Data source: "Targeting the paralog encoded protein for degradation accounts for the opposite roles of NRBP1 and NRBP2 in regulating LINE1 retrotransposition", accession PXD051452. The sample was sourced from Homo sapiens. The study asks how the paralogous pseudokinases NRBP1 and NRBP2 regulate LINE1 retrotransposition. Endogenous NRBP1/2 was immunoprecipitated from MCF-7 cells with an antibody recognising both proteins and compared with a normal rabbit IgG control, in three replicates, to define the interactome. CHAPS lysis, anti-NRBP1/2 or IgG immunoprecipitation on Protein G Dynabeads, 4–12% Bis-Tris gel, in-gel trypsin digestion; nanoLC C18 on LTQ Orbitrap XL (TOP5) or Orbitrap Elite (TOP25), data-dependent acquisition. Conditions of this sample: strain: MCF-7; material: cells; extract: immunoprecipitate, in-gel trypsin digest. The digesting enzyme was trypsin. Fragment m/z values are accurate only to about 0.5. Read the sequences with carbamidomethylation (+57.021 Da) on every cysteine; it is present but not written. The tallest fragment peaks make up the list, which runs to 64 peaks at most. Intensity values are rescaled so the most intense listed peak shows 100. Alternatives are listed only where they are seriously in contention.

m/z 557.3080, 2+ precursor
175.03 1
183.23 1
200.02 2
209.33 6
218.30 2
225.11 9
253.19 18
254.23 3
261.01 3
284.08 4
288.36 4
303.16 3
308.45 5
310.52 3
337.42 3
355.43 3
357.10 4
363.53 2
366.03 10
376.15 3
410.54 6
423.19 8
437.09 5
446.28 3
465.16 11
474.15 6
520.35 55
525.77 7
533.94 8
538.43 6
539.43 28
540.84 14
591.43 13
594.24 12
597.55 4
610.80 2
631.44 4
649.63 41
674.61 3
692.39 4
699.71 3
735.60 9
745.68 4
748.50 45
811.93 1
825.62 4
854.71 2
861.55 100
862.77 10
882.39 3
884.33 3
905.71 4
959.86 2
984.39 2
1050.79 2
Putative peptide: [Delta:H(2)C(2)]-LIIVEGCQR
Confidence: high, 85%
Calculated mass: 1112.6012 Da | Precursor error: +0.2 ppm | Backbone bonds with an ion: 5 of 8 | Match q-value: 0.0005
Matched peaks: 303.16 is y2, 520.35 is y4, 649.63 is y5, 748.50 is y6, 861.55 is y7, 253.19 is b2, 465.16 is b4, 594.24 is b5, 446.28 is y3-NH3, 631.44 is y5-H2O, 225.11 is a2, 366.03 is b3 or y6-H2O²⁺